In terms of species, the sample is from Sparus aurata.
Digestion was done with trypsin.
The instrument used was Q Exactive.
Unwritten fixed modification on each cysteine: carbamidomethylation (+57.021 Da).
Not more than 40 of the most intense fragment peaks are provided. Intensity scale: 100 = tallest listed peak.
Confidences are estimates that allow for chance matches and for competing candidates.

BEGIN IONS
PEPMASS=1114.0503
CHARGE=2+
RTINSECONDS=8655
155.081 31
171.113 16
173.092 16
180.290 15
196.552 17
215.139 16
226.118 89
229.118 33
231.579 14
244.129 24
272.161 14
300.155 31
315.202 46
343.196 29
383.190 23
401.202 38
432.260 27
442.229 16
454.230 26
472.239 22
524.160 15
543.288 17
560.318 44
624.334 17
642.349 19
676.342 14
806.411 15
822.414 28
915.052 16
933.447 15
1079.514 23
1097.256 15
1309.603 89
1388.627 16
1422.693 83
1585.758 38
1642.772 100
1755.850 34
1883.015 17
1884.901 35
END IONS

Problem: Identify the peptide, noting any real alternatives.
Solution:
1. ATAVELGYLTEEQFDQWVK	0.99

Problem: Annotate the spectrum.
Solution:
155.081,b2-H2O
171.113,int AV
173.092,b2
215.139,int LT
226.118,b3-H2O
229.118,int VE
244.129,b3
272.161,int TAV
300.155,int AVE
315.202,a4
343.196,b4
401.202,int TAVE
432.260,y3
454.230,b5-H2O
472.239,b5
543.288,y4-NH3
560.318,y4
624.334,b7-H2O
642.349,b7
822.414,y6
933.447,y7-NH3
1079.514,y8
1309.603,y10
1422.693,y11
1585.758,y12
1642.772,y13
1755.850,y14
1884.901,y15

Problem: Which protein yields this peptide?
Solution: Fumarate hydratase, mitochondrial (FH, A0A671VNF3), residues 473 to 491.